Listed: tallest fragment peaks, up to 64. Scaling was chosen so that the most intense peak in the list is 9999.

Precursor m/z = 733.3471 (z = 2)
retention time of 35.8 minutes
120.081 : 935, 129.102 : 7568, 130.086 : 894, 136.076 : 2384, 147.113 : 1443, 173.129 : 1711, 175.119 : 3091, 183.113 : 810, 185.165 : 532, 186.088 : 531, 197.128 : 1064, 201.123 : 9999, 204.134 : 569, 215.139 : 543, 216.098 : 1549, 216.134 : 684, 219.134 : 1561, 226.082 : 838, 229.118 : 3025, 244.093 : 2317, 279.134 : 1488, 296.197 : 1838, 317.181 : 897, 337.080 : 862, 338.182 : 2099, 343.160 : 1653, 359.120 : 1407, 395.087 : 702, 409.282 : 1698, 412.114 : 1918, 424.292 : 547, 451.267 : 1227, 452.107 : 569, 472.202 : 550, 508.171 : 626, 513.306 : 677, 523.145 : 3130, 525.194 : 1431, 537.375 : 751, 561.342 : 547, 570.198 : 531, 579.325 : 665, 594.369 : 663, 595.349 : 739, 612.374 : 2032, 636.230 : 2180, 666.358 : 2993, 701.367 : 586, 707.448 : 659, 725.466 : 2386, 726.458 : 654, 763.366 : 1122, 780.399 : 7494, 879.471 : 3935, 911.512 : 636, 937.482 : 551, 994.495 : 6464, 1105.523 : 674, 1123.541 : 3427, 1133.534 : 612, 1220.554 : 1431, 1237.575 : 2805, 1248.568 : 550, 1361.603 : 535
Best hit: DLNEDVNSQIYR (99%)
Modified residues: none; Monoisotopic mass: 1464.6845 Da; Error: -3.3 ppm; Intensity explained: 56%; Bond coverage: 10 of 11; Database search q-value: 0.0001; Observed mass: 1464.680 Da; Order taken from the database: D1-L2
Labelled peaks:
imm(Y) 136.08
y1 175.12
a2 201.12
internal SQ 216.10
internal NE-H2O 226.08
b2 229.12
internal NE 244.09
y2 338.18
b3 343.16
internal NED 359.12
y3 451.27
b4 472.20
b5-NH3 570.20
y4 579.33
y5 666.36
y6-NH3 763.37
y6 780.40
y7 879.47
y8 994.50
y9-H2O 1105.52
y9 1123.54
y10-NH3 1220.55
y10 1237.58

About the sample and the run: The biological material was derived from Arabidopsis thaliana. Peptides were produced with trypsin as the protease. Acquisition details: instrument Orbitrap Exploris 480, fragmentation HCD.